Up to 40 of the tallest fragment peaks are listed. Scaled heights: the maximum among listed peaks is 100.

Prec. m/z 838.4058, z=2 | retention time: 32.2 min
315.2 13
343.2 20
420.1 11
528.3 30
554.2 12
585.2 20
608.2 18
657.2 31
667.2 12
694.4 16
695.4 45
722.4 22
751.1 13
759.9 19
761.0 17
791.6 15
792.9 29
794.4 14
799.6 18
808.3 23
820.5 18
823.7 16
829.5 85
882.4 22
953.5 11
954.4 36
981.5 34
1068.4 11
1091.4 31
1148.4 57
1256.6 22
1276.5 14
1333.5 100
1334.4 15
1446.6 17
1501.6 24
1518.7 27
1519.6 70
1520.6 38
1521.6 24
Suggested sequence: (tmt)-IGQGHC(cam)VSGMGMGR, probability 99%
Modifications: a TMT 6/10/11-plex tag on the N-terminus and carbamidomethylation on C6
Error: +0.9 ppm
Explained intensity: 67%
Protein match: Fibrillin-1 (FBN1, P35555)
Protein's organism: Homo sapiens
Neutral mass: 1674.797 Da
Order not shown by the fragments: G9-M10, M12-G13
Ion assignments:
  315.2 a1
  343.2 b1
  420.1 y4
  528.3 b3
  585.2 b4
  608.2 y6
  657.2 b11^2
  667.2 y13^2
  694.4 a5
  695.4 y7
  722.4 b5
  794.4 y8
  829.5 parent-H2O^2
  882.4 b6
  953.5 a7
  954.4 y9
  981.5 b7
  1068.4 b8
  1091.4 y10
  1148.4 y11
  1256.6 b10
  1276.5 y12
  1333.5 y13
  1334.4 y13 isotope
  1501.6 b13

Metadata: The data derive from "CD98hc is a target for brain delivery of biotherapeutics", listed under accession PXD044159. Species sampled: Homo sapiens. The protein sample was treated with trypsin for digestion. Acquisition details: instrument Orbitrap Fusion, fragmentation CID. MS2 resolution: low (0.5 m/z tolerance).